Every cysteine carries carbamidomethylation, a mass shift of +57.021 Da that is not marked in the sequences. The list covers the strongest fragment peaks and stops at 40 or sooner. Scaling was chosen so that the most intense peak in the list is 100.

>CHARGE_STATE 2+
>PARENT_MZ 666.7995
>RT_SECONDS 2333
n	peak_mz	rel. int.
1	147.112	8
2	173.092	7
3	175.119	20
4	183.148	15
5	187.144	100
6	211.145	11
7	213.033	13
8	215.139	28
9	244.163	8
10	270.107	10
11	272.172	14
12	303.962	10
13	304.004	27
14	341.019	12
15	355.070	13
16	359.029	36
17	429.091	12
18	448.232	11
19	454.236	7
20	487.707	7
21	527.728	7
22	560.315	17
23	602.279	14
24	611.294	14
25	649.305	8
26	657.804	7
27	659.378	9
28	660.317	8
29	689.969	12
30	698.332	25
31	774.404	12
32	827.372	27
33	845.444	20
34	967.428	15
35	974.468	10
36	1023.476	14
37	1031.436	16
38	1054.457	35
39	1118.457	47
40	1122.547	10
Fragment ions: y1 at 175.119, y3 at 448.232, y4 at 611.294, y5 at 698.332, y6 at 827.372, y7^2 at 487.707, y8 at 1031.436, y9 at 1118.457, b2 at 215.139, y8-CH4SO at 967.428, y9-CH4SO at 1054.457, a2 at 187.144, prec-H2O^2 at 657.804
Ranking: {"TLSGM[Oxidation]ESYCIR": 0.99}
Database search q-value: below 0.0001

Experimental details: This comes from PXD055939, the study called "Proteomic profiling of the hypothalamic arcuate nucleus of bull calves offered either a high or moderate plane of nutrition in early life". The sample derives from Bos taurus. Conditions of this sample: material: hypothalamic arcuate nucleus. The digest was prepared with trypsin. Fragment spectra were generated by HCD and measured on Q Exactive HF.